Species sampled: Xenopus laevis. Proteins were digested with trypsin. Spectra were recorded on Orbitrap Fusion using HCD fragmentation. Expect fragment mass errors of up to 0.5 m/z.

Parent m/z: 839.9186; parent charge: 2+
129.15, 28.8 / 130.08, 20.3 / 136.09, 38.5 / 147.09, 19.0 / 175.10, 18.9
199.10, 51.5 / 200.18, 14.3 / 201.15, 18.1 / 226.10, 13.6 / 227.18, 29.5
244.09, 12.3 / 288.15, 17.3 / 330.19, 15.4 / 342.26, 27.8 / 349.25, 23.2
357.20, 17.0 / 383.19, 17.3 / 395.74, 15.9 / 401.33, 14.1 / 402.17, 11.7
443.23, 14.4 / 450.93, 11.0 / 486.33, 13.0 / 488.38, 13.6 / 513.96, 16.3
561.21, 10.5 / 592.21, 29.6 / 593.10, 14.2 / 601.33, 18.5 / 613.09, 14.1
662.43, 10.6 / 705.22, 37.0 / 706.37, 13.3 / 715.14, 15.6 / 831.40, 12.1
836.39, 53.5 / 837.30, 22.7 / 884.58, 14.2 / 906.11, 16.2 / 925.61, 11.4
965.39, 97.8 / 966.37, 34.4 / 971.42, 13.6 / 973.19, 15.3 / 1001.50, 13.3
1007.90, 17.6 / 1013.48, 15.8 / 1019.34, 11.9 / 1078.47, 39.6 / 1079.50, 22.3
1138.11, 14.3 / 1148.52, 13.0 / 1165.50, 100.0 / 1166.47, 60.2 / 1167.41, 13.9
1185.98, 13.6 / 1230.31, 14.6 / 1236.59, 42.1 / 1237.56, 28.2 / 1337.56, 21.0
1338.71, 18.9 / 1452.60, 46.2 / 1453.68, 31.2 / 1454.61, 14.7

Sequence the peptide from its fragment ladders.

Precursor m/z = 839.9186, charge = 2+, neutral mass = 1677.823 Da.

y ions: C-terminus first, starting mass water plus a proton (19.018):
y1 175.10: +156.08 = R
y3 349.25: +174.15 = tentatively A + C, or S + S, order unknown
y5 592.21: +242.96 = tentatively D + K/Q, or E + N, or G + W, or R + S, order unknown
y6 705.22: +113.01 = L/I
y7 836.39: +131.17 = M
y8 965.39: +129.00 = E
y9 1078.47: +113.08 = L/I
y10 1165.50: +87.03 = S
y11 1236.59: +71.09 = A
y12 1337.56: +100.97 = T
y13 1452.60: +115.04 = D
The gap from the last y ion to the whole peptide (MH+) is 226.23, which corresponds to tentatively E + P, or L/I + L/I, order unknown

b series, N-terminal end first, starting from the mass of a proton (1.007):
b2 227.18: +226.17 = tentatively E + P, or L/I + L/I, order unknown
b3 342.26: +115.08 = D
b4 443.23: +100.97 = T
b6 601.33: +158.10 = tentatively A + S, or G + T, order unknown

Partial sequence: (226.17 Da)DTASLEML(242.96 Da)(174.15 Da)R. Each L may be isoleucine.

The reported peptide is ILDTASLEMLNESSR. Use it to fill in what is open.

IL weighs 226.168, for the gap of 226.17.
NE weighs 243.086, for the gap of 242.96.
SS weighs 174.064, for the gap of 174.15.
Its calculated mass is 1677.824 Da, and the precursor gives 1677.823.

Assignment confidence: 0.99
Peak labels: y10 1165.50, y8 965.39, y10 M+1 1166.47, y7 836.39, a2 199.10, y13 1452.60, y11 1236.59, y9 1078.47, y6 705.22, y8 M+1 966.37, y13 M+1 1453.68, y5 592.21, b2 227.18, y11 M+1 1237.56, b3 342.26, y3 349.25, y7 M+1 837.30, y9 M+1 1079.50, y12 1337.56, y12 M+1 1338.71, y1 175.10, b6 601.33, b4 443.23, y5 M+1 593.10, y6 M+1 706.37, y10-NH3 1148.52, a5 486.33, y2-H2O 244.09